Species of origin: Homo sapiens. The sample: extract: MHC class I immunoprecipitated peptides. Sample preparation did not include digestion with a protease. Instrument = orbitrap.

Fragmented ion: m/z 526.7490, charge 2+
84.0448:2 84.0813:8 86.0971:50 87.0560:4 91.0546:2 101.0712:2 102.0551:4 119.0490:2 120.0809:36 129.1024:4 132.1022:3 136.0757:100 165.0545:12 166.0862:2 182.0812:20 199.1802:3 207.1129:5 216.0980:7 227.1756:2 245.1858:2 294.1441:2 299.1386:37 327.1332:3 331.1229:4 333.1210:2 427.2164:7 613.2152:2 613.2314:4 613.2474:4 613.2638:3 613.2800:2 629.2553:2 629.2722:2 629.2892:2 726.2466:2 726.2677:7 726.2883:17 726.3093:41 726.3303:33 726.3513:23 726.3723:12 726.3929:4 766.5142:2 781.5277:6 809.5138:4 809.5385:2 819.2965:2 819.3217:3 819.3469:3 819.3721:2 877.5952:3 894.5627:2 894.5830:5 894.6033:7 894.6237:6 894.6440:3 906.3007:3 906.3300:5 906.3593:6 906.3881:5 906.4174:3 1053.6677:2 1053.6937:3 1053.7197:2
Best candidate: not identified
Measured neutral mass: 1051.483 Da